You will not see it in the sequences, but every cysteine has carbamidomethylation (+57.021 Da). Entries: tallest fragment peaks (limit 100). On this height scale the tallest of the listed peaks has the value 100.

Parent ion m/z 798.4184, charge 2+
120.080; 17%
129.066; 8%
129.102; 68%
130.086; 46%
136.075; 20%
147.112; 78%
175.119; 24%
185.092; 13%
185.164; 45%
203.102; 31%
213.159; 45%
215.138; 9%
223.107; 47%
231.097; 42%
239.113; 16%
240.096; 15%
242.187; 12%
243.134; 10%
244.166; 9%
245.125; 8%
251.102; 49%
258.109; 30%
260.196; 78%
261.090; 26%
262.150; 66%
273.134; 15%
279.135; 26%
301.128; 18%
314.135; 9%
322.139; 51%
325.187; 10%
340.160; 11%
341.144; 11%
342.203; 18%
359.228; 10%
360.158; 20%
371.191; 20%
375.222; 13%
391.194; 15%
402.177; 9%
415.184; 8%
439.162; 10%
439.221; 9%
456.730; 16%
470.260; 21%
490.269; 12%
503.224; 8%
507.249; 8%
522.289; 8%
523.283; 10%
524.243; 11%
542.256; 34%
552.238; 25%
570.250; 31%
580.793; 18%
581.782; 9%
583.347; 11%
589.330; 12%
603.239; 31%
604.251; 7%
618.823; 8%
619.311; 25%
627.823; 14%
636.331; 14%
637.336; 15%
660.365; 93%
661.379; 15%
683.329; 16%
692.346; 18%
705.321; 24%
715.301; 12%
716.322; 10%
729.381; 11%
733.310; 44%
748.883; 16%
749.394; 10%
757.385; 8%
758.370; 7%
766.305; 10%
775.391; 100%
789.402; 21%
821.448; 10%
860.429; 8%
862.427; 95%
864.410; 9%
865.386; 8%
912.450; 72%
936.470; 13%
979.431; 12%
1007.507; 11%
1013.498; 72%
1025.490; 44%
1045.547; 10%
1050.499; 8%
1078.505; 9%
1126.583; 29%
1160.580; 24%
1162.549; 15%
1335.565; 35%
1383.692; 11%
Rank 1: VLEQLTHN(deam)AVVESR (99%)
Molecular formula: C68H114N20O24
Precursor mass error: -5.8 ppm
Share of listed intensity explained: 35%
Cleavages seen: 12 of 13
Protein match: Intraflagellar transport protein 122 homolog (Ift122, Q6NWV3)
Organism: Mus musculus
Measured neutral mass: 1594.822 Da
Stretches of unproven order: none
Assignments: 175.12 is y1 | 262.15 is y2 | 391.19 is y3 | 589.33 is y5 | 660.37 is y6 | 775.39 is y7 | 912.45 is y8 | 456.73 is y8++ | 1013.50 is y9 | 507.25 is y9++ | 1126.58 is y10 | 627.82 is y11++ | 1383.69 is y12 | 692.35 is y12++ | 748.88 is y13++ | 213.16 is b2 | 342.20 is b3 | 470.26 is b4 | 583.35 is b5 | 821.45 is b7 | 936.47 is b8 | 1007.51 is b9 | 245.13 is y2-NH3 | 757.39 is y7-H2O | 758.37 is y7-NH3 | 618.82 is y11-H2O++ | 619.31 is y11-NH3++ | 185.16 is a2 | 371.19 is internal LEQ

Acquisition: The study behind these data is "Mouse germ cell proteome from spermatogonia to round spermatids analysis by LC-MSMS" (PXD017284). Material from Mus musculus was analysed. Sample conditions: material: male germ cells; time: round spermatids; fraction: fraction 1. The digestion used trypsin. Precursors were fragmented using HCD; instrument: Q Exactive HF.